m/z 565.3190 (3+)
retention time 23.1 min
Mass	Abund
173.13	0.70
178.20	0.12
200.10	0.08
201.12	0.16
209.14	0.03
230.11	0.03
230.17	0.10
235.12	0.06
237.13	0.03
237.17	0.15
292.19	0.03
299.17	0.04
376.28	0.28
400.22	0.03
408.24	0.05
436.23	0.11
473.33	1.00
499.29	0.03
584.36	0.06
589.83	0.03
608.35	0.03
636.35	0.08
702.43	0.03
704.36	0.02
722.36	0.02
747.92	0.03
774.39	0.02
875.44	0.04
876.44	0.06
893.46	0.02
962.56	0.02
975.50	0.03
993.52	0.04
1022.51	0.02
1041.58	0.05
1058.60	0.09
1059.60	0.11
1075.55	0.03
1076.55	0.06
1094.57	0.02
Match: TVAQVHPTSATQPK(tmt)
Posterior probability: 99%
Lower-ranked matches: -
Molecular formula: C71[13C]4H125N20[15N]O23
Monoisotopic mass: 1692.9362 Da
Source protein: A-kinase anchor protein 1, mitochondrial (Akap1, O08715)
Species: Mus musculus
Neutral mass: 1692.935 Da
Residues whose order the peaks leave open: T1-V2, A3-Q4, P7-A10, T11-Q12
Labelled peaks: a2 at 173.13 | internal AQ at 200.10 | b2 at 201.12 | internal VH-CO at 209.14 | internal TQ at 230.11 | cleaved tag at 230.17 | internal HP at 235.12 | internal VH at 237.13 | y2^2 at 237.17 | internal VAQ at 299.17 | y1 at 376.28 | b4 at 400.22 | internal AQVH at 436.23 | y2 at 473.33 | b5 at 499.29 | y3-NH3 at 584.36 | a6 at 608.35 | b6 at 636.35 | y4 at 702.43 | y8-NH3 at 1041.58 | y8 at 1058.60 | y8+i at 1059.60 | b11-H2O at 1075.55

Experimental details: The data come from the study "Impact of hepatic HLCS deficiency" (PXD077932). Sample from Mus musculus. Sample details: run type: fraction series; material: liver; genotype: Hlcs floxed; time: 24 h fasted; tmt mix: eGFP-injected control and iCre-injected Hlcs liver knockout; fraction: 24. The digestion used trypsin. Acquired on Orbitrap Fusion Lumos with HCD.